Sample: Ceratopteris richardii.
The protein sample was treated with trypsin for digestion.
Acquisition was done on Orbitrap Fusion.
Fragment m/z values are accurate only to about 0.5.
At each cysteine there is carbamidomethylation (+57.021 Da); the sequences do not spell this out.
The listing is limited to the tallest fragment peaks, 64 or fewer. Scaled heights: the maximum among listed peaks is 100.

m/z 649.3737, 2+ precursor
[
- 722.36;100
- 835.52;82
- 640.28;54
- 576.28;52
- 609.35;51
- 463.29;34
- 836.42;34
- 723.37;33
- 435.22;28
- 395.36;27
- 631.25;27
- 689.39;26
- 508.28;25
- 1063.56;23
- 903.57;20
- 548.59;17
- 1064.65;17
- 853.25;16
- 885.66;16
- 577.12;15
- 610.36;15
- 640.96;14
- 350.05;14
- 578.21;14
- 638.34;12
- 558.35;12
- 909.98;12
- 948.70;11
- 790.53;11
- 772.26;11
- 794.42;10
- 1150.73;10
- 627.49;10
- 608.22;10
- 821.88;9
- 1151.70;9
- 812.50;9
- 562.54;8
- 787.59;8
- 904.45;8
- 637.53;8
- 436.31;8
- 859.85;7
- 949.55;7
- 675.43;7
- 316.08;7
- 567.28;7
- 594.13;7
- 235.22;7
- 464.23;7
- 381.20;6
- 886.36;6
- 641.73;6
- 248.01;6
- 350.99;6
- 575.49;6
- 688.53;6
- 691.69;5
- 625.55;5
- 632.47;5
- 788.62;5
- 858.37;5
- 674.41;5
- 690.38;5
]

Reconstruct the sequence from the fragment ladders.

The neutral mass of the precursor (m/z 649.3737, 2+) is 1296.733 Da.

y series, C-terminal residue first, counted from water plus a proton (19.018):
y2 248.01: +228.99 = a gap, perhaps D + N, or K/Q + T
y3 395.36: +147.35 = F
y4 508.28: +112.92 = L/I
y5 609.35: +101.07 = T
y6 722.36: +113.01 = L/I
y7 835.52: +113.16 = L/I
y8 948.70: +113.18 = L/I
y9 1063.56: +114.86 = D
y10 1150.73: +87.17 = S
Going from the last y ion to the whole peptide (MH+): 147.01 = F

Start at 1.007 (a proton) and follow the b series from the N-terminus:
b2 235.22: +234.21 = a gap, perhaps A + Y, or F + S, or H + P, or M(+15.99) + S
b3 350.05: +114.83 = D
b4 463.29: +113.24 = L/I
b5 576.28: +112.99 = L/I
b6 689.39: +113.11 = L/I
b7 790.53: +101.14 = T
b8 903.57: +113.04 = L/I
Going from the last b ion to the whole peptide (MH+ minus water): 376.16 = a gap of unknown composition

Partial sequence: FSDLLLTLF<228.99>. Any L could be I.

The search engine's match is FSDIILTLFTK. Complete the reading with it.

Gap 228.99 -> TK (229.143)
Peptide mass: 1296.733 Da (calculated).

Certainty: 0.99
Peak annotations:
722.36 → y6
835.52 → y7
640.28 → precursor-18^2
576.28 → b5
609.35 → y5
463.29 → b4
836.42 → y7 M+1
723.37 → y6 M+1
435.22 → a4
395.36 → y3
689.39 → b6
508.28 → y4
1063.56 → y9
903.57 → b8
1064.65 → y9 M+1
577.12 → b5 M+1
610.36 → y5 M+1
350.05 → b3
558.35 → b5-18
948.70 → y8
790.53 → b7
1150.73 → y10
904.45 → b8 M+1
949.55 → y8 M+1
235.22 → b2
464.23 → b4 M+1
248.01 → y2
690.38 → b6 M+1